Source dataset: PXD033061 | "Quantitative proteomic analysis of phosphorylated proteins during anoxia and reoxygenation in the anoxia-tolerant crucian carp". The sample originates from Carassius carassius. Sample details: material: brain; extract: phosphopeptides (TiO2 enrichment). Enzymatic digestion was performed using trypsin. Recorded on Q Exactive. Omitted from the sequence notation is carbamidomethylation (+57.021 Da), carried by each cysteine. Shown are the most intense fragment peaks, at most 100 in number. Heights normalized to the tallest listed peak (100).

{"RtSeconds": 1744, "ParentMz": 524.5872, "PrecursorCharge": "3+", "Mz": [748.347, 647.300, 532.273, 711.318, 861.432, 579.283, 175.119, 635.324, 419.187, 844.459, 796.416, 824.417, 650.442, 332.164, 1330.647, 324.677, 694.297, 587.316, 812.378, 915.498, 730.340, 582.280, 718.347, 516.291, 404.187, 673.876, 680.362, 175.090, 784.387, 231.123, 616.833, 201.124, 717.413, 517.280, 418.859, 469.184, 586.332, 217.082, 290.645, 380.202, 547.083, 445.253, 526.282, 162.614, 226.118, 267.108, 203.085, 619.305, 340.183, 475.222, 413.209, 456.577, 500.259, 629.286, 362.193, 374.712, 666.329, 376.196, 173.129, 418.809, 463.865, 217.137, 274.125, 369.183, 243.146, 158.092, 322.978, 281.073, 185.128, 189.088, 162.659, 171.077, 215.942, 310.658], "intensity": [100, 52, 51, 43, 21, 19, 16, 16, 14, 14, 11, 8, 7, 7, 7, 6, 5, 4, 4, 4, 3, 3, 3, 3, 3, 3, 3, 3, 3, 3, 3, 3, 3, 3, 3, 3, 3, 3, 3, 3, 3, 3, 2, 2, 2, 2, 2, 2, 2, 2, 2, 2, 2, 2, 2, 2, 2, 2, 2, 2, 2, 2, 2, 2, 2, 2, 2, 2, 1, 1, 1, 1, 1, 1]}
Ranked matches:
- NKHEAMITDLEDR 99%
Modified residues: none
Elemental formula: C64H106N20O24S
Precursor error: -0.8 ppm
Observed mass: 1570.740 Da
Peak annotations:
mz,ion
158.092,y1-NH3
175.090,int. AM-CO
175.119,y1
189.088,int. TD-CO
203.085,int. AM
217.082,int. TD
226.118,b2-NH3
243.146,b2
267.108,int. HE
290.645,b5++
362.193,b3-H2O
380.202,b3
419.187,y3
469.184,int. HEAM
532.273,y4
629.286,y5-H2O
647.300,y5
694.297,b6-NH3
711.318,b6
730.340,y6-H2O
748.347,y6
796.416,a7
824.417,b7
861.432,y7